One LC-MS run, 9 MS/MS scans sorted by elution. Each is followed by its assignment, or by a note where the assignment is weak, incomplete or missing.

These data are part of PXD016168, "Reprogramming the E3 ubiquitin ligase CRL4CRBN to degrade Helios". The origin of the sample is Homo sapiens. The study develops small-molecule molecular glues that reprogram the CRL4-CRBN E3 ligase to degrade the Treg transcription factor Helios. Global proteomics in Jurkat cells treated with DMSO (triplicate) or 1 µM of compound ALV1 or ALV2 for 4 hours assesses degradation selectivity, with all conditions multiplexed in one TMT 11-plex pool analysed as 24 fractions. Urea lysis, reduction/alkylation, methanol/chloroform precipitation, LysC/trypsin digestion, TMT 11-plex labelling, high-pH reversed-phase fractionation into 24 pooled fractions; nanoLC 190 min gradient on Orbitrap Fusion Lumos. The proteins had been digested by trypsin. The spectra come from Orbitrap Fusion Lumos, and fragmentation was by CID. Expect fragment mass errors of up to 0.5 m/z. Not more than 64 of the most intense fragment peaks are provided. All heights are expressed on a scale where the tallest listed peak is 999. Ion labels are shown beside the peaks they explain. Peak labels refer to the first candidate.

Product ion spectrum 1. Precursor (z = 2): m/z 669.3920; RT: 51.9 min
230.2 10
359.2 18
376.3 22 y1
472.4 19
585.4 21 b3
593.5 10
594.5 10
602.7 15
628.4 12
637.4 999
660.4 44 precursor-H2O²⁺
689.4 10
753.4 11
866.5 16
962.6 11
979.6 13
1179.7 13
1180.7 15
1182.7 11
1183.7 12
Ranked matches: {"[+229.1629]-EILTM[+15.9949]EK[+229.1629]": 0.90}
Precursor mass error: +1.2 ppm
Backbone bonds with an ion: 2 of 6

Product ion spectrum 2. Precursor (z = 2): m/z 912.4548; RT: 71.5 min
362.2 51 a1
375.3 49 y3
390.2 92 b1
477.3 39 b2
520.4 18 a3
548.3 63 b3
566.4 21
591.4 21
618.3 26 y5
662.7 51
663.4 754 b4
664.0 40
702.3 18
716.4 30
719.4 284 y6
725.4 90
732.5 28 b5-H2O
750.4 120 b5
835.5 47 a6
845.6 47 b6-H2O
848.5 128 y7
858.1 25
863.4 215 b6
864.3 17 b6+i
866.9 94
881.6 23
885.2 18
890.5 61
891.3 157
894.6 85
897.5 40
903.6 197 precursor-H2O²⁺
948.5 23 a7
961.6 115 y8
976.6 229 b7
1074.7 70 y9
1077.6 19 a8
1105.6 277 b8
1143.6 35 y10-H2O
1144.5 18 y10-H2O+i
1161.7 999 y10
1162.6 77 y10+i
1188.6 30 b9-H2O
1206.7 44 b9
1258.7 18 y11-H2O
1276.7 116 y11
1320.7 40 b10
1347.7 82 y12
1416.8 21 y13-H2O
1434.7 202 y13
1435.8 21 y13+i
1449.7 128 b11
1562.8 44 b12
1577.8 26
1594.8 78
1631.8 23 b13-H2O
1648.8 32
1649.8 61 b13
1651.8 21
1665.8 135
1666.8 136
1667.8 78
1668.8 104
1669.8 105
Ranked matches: {"[+229.1629]-C[+57.0215]SADSLLETNEISR": 0.99}
Precursor mass error: +0.9 ppm
Backbone bonds with an ion: 13 of 13

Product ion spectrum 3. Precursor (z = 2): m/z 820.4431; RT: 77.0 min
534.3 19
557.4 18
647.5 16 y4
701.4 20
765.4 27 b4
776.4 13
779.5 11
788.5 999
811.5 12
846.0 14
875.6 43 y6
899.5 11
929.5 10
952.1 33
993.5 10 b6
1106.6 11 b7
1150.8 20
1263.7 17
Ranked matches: {"[+229.1629]-M[+15.9949]IC[+57.0215]DVEISAK[+229.1629]": 0.90}
Precursor mass error: -0.6 ppm
Backbone bonds with an ion: 3 of 9

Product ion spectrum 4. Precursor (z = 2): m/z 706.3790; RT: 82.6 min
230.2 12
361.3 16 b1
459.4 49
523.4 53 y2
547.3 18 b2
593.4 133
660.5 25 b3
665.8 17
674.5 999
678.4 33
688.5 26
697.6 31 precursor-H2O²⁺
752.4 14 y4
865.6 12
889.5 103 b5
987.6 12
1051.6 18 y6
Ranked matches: {"[+229.1629]-MWINDM[+15.9949]K[+229.1629]": 0.90}
Precursor mass error: +2.1 ppm
Backbone bonds with an ion: 4 of 6

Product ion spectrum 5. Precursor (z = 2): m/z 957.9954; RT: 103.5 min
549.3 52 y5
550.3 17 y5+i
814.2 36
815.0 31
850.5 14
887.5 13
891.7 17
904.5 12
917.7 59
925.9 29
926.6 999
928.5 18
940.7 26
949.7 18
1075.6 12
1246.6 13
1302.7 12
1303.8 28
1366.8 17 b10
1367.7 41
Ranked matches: {"[+229.1629]-SM[+15.9949]FTQALNLDSTSVR": 0.60}

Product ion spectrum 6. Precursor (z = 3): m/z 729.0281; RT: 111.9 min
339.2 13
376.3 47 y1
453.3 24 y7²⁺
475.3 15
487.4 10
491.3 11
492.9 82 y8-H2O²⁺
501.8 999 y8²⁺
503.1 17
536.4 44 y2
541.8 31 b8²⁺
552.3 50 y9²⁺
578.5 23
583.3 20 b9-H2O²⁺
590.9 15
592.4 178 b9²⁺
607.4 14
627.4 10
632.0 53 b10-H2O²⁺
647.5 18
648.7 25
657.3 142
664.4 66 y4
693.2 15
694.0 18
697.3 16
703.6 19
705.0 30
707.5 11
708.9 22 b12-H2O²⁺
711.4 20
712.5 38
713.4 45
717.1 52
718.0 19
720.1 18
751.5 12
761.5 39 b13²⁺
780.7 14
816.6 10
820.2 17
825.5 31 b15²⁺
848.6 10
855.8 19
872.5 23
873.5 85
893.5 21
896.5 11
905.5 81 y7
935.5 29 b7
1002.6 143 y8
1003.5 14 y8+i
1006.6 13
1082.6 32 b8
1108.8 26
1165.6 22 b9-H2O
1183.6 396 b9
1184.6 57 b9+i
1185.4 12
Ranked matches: {"[+229.1629]-SGISMDDFTPPGSGAC[+57.0215]K[+229.1629]": 0.99}
Precursor mass error: +1.3 ppm
Backbone bonds with an ion: 7 of 16

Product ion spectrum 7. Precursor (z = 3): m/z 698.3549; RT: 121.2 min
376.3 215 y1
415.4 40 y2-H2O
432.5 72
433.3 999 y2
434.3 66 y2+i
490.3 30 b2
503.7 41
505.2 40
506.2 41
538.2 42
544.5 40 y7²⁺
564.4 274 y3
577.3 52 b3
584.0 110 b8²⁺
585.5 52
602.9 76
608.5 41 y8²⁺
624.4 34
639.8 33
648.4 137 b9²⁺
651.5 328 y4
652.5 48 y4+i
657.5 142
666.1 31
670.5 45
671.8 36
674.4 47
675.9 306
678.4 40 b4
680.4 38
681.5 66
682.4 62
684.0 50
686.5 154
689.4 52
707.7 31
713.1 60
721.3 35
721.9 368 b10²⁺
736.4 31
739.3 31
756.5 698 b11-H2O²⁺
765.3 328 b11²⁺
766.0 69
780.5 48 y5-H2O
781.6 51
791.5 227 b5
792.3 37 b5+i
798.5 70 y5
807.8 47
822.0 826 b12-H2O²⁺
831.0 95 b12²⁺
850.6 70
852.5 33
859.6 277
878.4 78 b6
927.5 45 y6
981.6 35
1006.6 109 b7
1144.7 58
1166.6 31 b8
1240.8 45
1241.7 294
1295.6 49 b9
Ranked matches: {"[+229.1629]-M[+15.9949]LSTLSQC[+57.0215]EFSMGK[+229.1629]": 0.99}
Precursor mass error: +1.0 ppm
Backbone bonds with an ion: 12 of 13

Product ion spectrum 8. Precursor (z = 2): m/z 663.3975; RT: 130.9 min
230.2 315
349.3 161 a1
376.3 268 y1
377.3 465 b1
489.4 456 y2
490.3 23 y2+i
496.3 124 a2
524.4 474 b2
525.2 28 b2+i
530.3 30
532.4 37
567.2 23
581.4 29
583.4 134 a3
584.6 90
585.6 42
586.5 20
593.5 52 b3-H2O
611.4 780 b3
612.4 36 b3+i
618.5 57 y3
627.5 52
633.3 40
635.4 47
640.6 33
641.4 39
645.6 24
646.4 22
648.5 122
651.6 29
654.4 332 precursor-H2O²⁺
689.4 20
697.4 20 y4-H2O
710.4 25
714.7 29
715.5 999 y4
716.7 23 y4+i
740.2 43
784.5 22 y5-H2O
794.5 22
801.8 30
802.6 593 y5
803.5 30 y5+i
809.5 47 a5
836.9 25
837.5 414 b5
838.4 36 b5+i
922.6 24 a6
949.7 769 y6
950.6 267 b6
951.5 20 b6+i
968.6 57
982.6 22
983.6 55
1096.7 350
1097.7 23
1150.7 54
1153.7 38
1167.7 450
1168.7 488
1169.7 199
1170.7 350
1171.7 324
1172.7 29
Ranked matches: {"[+229.1629]-FFSPELK[+229.1629]": 0.99}
Precursor mass error: +0.6 ppm
Backbone bonds with an ion: 6 of 6

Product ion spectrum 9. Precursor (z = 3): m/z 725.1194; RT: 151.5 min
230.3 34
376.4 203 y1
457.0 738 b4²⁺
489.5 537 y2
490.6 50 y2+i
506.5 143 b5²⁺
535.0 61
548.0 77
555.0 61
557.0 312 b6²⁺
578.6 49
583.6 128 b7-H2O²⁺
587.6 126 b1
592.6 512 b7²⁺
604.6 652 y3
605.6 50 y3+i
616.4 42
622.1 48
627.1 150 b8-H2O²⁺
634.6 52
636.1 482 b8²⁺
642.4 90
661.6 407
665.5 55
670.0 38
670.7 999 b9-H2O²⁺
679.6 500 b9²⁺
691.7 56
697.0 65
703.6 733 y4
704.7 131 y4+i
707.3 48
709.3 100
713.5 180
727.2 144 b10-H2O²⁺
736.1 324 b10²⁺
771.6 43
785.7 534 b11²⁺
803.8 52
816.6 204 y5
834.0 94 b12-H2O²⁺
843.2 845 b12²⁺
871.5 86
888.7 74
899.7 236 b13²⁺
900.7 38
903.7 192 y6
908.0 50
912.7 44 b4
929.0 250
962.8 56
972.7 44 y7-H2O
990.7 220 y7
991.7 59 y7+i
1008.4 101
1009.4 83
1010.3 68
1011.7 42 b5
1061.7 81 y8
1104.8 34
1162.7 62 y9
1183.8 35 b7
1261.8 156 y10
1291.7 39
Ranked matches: {"[+229.1629]-K[+229.1629]PLDVTASSLVDLK[+229.1629]": 0.99}
Precursor mass error: +1.2 ppm
Backbone bonds with an ion: 11 of 13